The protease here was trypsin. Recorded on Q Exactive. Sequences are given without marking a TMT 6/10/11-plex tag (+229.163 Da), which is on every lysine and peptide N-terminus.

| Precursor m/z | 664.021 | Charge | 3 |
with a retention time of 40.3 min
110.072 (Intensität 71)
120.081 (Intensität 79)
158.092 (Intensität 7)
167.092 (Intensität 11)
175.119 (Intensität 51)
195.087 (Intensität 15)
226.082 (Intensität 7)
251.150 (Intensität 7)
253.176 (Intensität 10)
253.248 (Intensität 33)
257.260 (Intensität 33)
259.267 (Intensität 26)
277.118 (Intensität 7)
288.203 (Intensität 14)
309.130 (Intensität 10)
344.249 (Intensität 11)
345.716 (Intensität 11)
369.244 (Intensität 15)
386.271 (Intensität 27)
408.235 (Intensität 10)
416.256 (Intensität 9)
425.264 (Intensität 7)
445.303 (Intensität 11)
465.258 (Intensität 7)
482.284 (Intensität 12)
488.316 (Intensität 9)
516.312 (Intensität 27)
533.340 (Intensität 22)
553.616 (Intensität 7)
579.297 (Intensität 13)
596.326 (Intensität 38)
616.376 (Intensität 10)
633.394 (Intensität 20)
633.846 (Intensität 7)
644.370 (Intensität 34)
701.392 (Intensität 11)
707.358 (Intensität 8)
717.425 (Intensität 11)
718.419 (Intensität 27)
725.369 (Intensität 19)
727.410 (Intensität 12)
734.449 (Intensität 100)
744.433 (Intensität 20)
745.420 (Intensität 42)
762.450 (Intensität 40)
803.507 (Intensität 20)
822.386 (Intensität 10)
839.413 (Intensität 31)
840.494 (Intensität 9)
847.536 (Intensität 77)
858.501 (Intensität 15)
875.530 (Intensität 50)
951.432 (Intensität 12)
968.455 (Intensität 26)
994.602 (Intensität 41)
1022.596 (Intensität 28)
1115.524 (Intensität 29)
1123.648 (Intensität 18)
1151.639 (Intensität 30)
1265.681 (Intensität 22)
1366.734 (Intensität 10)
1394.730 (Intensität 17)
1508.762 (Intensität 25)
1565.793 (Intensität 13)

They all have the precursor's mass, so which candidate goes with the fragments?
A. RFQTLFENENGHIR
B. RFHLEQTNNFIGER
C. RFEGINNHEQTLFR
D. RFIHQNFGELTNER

(A)
b and y ions that find a matching peak: 19 for A, 3 for B, 3 for C and 3 for D.

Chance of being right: 99%
Assignments:
* 175.119 = y1
* 288.203 = y2
* 425.264 = y3
* 482.284 = y4
* 596.326 = y5
* 725.369 = y6
* 839.413 = y7
* 968.455 = y8
* 1115.524 = y9
* 386.271 = b1
* 533.340 = b2
* 762.450 = b4
* 875.530 = b5
* 1022.596 = b6
* 1151.639 = b7
* 1265.681 = b8
* 1394.730 = b9
* 1508.762 = b10
* 1565.793 = b11
* 158.092 = y1-NH3
* 408.235 = y3-NH3
* 465.258 = y4-NH3
* 579.297 = y5-NH3
* 707.358 = y6-H2O
* 822.386 = y7-NH3
* 951.432 = y8-NH3
* 516.312 = b2-NH3
* 644.370 = b3-NH3
* 744.433 = b4-H2O
* 745.420 = b4-NH3
* 858.501 = b5-NH3
* 734.449 = a4
* 847.536 = a5
* 994.602 = a6
* 1123.648 = a7
* 1366.734 = a9
* 167.092 = int(GH-CO)
* 195.087 = int(GH)
* 251.150 = int(HI)
* 277.118 = int(FE)
* 309.130 = int(NGH)
* 110.072 = imm. H
* 120.081 = imm. F